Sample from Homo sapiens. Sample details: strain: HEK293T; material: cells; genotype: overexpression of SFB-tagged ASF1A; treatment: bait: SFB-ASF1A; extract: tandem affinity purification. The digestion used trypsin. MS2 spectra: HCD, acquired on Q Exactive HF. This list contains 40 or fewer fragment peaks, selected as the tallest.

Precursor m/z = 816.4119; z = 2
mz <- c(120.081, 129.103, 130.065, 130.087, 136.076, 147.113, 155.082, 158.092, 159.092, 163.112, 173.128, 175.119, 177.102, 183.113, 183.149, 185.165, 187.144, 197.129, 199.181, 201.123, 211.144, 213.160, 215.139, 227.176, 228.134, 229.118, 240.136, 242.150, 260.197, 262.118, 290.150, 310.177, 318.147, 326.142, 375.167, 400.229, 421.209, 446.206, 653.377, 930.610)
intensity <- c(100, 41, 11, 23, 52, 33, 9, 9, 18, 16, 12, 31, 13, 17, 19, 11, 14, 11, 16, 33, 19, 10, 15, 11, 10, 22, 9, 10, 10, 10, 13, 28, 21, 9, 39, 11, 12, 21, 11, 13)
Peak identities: 120.081 immonium F, 129.103 y_1-18, 130.087 y_1-17, 136.076 immonium Y, 147.113 y_1, 185.165 int. LV-28, 201.123 int. VE-28, 213.160 int. LV, 229.118 int. VE, 262.118 int. GFG, 290.150 a_3, 310.177 y_2, 318.147 b_3, 375.167 b_4, 421.209 y_3-18, 446.206 b_5
Likeliest peptide: [Acetyl]-AGFGAMEKFLVEYK
Chance of being right: 90%
Share of listed intensity explained: 59%
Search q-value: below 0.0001
Order not shown by the fragments: A1-F3, M6-E12